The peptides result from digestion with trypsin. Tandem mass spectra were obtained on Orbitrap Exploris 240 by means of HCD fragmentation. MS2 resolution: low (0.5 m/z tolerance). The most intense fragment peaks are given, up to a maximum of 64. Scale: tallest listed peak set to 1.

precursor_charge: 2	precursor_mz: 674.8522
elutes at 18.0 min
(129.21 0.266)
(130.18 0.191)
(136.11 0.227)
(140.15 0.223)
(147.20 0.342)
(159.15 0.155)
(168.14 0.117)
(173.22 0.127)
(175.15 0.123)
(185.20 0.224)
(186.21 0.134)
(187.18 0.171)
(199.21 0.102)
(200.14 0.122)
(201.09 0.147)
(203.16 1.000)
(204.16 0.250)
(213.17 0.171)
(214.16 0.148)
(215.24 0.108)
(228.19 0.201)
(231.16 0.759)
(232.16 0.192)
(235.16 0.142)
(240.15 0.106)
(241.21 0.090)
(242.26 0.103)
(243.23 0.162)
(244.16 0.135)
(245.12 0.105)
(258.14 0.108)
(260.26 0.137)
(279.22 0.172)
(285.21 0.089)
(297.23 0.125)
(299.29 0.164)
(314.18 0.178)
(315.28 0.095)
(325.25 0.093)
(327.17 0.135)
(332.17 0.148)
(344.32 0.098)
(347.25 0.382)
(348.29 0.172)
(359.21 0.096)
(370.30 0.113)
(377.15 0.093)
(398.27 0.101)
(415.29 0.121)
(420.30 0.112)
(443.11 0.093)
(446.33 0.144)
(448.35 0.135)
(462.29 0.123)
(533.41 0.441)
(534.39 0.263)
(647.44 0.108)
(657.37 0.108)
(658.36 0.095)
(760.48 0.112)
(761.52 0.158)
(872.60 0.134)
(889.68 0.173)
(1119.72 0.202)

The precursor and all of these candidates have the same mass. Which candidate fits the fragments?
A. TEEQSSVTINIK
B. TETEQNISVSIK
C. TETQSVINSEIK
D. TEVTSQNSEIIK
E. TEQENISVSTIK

It's B: TETEQNISVSIK. Matched b and y ions stand at 5 for A, 8 for B, 5 for C, 4 for D and 5 for E.

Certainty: 0.99
Matched peaks: 147.20 [y1], 260.26 [y2], 347.25 [y3], 446.33 [y4], 533.41 [y5], 760.48 [y7], 231.16 [b2], 332.17 [b3], 129.21 [y1-18], 242.26 [y2-18], 243.23 [y2-17], 213.17 [b2-18], 314.18 [b3-18], 443.11 [b4-18], 203.16 [a2]